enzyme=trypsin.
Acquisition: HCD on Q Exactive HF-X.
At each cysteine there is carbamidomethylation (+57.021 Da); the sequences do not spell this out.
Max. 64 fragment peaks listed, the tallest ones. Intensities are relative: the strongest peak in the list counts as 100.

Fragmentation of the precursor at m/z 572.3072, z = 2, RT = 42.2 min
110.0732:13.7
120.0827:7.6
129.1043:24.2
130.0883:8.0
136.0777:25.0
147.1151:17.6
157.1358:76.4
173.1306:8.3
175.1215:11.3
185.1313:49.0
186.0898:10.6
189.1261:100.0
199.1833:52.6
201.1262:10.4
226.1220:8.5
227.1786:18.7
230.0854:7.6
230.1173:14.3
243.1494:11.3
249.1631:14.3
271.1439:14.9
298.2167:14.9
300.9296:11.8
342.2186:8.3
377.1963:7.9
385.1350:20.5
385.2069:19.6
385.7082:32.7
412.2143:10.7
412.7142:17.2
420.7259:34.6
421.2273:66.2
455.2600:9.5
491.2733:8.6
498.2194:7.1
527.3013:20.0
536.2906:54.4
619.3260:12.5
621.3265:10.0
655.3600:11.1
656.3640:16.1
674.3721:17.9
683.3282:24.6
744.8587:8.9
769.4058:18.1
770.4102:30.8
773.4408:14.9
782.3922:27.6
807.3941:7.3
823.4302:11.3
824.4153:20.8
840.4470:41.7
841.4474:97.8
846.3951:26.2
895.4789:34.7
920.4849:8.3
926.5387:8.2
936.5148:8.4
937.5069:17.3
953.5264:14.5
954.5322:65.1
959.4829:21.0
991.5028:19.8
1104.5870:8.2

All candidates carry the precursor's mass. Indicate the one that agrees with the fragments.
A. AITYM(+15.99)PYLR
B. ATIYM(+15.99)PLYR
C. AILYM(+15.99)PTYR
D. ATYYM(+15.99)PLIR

Answer C: AILYM(+15.99)PTYR. b and y ions matched: 3 for A, 1 for B, 7 for C and 1 for D.

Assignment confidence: 99%
Ions assigned: y1 175.1215 | y4 536.2906 | y5 683.3282 | y6 846.3951 | y7 959.4829 | b2 185.1313 | b3 298.2167 | y3-18 421.2273 | y5-64 619.3260 | y6-64 782.3922 | y7-64 895.4789 | a2 157.1358 | Y immonium 136.0777